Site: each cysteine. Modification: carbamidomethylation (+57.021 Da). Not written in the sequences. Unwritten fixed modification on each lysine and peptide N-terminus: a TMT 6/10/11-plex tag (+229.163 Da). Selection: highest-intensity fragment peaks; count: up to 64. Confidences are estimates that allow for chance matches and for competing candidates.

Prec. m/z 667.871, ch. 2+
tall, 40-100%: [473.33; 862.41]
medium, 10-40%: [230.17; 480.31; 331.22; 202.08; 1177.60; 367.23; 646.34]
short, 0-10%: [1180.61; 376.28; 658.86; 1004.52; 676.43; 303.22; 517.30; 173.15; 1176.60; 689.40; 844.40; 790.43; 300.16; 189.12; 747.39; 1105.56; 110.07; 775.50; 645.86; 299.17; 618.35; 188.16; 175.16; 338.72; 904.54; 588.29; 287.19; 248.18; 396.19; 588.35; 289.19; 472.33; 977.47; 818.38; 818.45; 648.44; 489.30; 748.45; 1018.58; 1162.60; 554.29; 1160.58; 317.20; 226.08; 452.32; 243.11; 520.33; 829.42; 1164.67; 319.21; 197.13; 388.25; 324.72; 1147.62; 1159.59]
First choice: TWETDPK (very strong, 99%)
Modified residues: only the fixed ones; Theoretical neutral mass: 1333.7284 Da; Explained intensity: 63%; Bond coverage: 6 of 6; Observed mass: 1333.727 Da; Order not shown by the fragments: none
Assignments: 230.17 [tag ion], 303.22 [a1], 331.22 [b1], 376.28 [y1], 473.33 [y2], 489.30 [a2], 517.30 [b2], 618.35 [a3], 646.34 [b3], 658.86 [parent-H2O^2+], 689.40 [y4], 747.39 [b4], 818.45 [y5], 844.40 [b5-H2O], 862.41 [b5], 1004.52 [y6]

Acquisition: Organism(s): Chryseobacterium sp. P567. The sample: strain: WX1; material: cells; time: 24 h; medium: doxycycline degradation medium. Peptides were generated by digestion with trypsin. Spectra from Orbitrap Exploris 480, fragmentation method HCD.